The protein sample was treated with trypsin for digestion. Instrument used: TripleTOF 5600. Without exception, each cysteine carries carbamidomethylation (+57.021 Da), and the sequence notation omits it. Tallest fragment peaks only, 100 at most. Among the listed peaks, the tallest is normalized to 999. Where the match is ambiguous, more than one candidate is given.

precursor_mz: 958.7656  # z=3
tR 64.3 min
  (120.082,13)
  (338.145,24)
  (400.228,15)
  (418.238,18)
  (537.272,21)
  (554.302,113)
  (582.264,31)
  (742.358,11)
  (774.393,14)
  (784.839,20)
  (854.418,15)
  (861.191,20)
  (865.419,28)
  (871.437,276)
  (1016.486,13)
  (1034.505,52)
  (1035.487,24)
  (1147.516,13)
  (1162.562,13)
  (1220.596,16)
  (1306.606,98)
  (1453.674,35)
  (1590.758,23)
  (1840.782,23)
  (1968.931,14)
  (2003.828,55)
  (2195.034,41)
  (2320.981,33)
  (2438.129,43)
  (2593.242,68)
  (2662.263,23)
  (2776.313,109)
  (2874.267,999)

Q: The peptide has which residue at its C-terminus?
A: R (arginine).

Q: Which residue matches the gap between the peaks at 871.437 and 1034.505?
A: The match is tyrosine (Y): gap 163.068, residue mass 163.063.

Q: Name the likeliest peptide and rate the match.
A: GGS[Phospho]PGPFPEHLQHFSGQYPGYPGPQR
Certainty: firm

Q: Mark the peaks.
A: 2874.267 parent; 871.437 y8; 554.302 y5; 1306.606 y12; 2593.242 y23; 2003.828 b18; 1034.505 y9; 2195.034 y19; 1453.674 y13; 2320.981 b21; 582.264 b7-H3PO4; 338.145 b5-H3PO4; 1590.758 y14; 2662.263 y24-H3PO4; 1840.782 b17; 537.272 y5-NH3; 784.839 b14++; 854.418 y8-NH3; 400.228 y3; 774.393 y7; 1968.931 y17; 120.082 Imm-F; 1162.562 y10; 742.358 int. PEHLQH

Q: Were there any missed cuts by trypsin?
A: None were missed.

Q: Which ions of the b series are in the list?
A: b14, b17, b18 and b21.